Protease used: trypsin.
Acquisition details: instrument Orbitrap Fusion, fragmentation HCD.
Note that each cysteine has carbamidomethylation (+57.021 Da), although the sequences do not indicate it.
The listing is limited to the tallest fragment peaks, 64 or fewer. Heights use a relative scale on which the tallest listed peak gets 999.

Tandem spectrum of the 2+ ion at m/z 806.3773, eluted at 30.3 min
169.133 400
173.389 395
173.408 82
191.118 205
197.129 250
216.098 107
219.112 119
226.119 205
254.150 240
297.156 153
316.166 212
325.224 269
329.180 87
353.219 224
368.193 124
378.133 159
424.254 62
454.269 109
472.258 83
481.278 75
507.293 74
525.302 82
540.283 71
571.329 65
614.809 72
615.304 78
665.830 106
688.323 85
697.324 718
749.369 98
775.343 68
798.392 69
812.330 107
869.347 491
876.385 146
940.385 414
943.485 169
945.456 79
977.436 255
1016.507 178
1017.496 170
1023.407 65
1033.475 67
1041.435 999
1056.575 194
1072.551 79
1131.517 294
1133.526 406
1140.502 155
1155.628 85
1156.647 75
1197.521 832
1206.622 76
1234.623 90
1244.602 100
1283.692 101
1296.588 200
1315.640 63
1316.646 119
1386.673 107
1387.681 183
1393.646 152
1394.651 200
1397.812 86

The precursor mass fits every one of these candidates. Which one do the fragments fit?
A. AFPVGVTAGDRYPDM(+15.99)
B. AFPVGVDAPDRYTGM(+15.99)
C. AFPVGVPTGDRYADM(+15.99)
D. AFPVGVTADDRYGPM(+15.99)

Answer: A
Counting the matched b and y ions gives 15 for A, 10 for B, 10 for C and 12 for D.

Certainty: 90%
Runners-up: AFPVGVTAGDRYP(+15.99)DM (prob. 10%)
Assignments for the first candidate:
378.133	y3
812.330	y6
869.347	y7
940.385	y8
1041.435	y9
1140.502	y10
1197.521	y11
1296.588	y12
1393.646	y13
697.324	y13²⁺
219.112	b2
316.166	b3
472.258	b5
571.329	b6
1234.623	b12
876.385	y8-CH4SO
977.436	y9-CH4SO
1133.526	y11-CH4SO
688.323	y13-H2O²⁺
191.118	a2
1206.622	a12
169.133	int(PV-CO)
197.129	int(PV)
254.150	int(PVG)
329.180	int(GVTA)
353.219	int(PVGV)
454.269	int(PVGVT)
525.302	int(PVGVTA)
1394.651	y13 isotope